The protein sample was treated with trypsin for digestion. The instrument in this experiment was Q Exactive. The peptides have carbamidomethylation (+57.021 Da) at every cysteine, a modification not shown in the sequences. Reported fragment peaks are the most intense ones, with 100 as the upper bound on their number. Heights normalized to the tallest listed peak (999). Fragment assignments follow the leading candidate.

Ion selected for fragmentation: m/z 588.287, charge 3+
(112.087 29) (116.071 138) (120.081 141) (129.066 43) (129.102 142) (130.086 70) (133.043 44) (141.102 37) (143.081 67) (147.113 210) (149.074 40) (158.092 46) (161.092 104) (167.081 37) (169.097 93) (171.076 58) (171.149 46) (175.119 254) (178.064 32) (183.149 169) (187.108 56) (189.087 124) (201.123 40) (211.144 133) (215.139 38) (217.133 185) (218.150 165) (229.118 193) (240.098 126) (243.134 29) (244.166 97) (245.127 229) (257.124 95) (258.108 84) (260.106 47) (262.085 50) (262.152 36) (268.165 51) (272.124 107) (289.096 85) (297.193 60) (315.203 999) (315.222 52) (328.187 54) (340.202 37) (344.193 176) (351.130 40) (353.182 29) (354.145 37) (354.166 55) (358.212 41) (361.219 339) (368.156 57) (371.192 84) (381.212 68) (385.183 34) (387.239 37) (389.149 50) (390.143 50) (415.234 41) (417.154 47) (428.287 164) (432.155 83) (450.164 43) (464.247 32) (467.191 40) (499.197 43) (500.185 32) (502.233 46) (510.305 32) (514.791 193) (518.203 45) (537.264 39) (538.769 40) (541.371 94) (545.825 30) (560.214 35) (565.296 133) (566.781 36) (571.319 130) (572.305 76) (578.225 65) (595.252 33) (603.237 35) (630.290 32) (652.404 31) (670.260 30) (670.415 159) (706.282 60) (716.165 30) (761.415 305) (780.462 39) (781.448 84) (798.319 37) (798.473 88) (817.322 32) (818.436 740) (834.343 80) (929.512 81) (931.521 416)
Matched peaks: y1-H2O (129.102); y1-NH3 (130.086); imm(C(cam)) (133.043); y1 (147.113); a2 (161.092); b2-H2O (171.076); b2 (189.087); y2-NH3 (201.123); y2 (218.150); b3-H2O (272.124); y3-H2O (297.193); y3 (315.203); internal QEL-H2O (353.182); internal QEL (371.192); internal QQQ (385.183); internal MQE (389.149); internal TCQ (390.143); internal CQQ (417.154); y4 (428.287); b4-H2O (432.155); b4 (450.164); internal MQEL (502.233); internal TCQQ (518.203); y5 (541.371); b5-H2O (560.214); b5 (578.225); y6-H2O (652.404); y6 (670.415); b6 (706.282); y7-H2O (780.462); y7-NH3 (781.448); y7 (798.473); b7-NH3 (817.322); b7 (834.343); y8 (929.512)
Best hit: STTCQQQMQELLPAK
Estimated probability: 99%
Alternatives: none close
Theoretical neutral mass: 1761.8390 Da | Cleavages seen: 12 of 14 | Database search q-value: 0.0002 | Measured neutral mass: 1761.839 Da | Stretches of unproven order: S1-T2, T3-C4
Looks chimeric with: FPLGPVTSTTR (2+), giving y1 (175.119); b2 (245.127); b3 (358.212); b4 (415.234); y4 (464.247); y5 (565.296); y7 (761.415); y8 (818.436); y9 (931.521)